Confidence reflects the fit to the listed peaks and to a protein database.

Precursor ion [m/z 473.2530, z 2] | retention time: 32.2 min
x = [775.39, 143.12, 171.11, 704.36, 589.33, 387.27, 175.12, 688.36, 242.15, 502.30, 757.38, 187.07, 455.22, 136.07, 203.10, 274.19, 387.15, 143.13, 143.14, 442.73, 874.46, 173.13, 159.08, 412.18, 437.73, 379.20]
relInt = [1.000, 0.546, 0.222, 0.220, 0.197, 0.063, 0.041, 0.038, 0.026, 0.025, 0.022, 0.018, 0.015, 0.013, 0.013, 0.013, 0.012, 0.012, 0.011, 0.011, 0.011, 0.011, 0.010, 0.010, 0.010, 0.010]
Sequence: AVADSDLVR
How sure: 65%
Close rivals: AVADSDIVR (35%)
The sequence fits with Ile and with Leu.
Observed mass: 944.491 Da
Ions assigned, taking the likeliest candidate:
175.12: y_1
274.19: y_2
387.27: y_3
502.30: y_4
589.33: y_5
704.36: y_6
775.39: y_7
874.46: y_8
437.73: y_8 2+
171.11: b_2
242.15: b_3
757.38: y_7-H2O
379.20: y_7-H2O 2+
143.12: a_2
159.08: int AD-CO
187.07: int AD

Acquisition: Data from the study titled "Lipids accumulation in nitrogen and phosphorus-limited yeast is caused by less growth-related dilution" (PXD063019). Species in the dataset: Yarrowia lipolytica and Rhodotorula toruloides. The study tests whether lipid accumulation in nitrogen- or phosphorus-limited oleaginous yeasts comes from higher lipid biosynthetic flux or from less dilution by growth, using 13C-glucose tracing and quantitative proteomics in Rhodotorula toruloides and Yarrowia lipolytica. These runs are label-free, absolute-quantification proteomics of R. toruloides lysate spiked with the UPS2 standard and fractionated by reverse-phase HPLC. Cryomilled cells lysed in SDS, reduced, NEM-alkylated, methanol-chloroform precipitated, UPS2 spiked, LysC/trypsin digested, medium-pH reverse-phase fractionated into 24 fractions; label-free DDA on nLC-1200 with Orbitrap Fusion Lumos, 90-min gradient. Enzyme used for proteolysis: trypsin. The peptide ions were fragmented by HCD.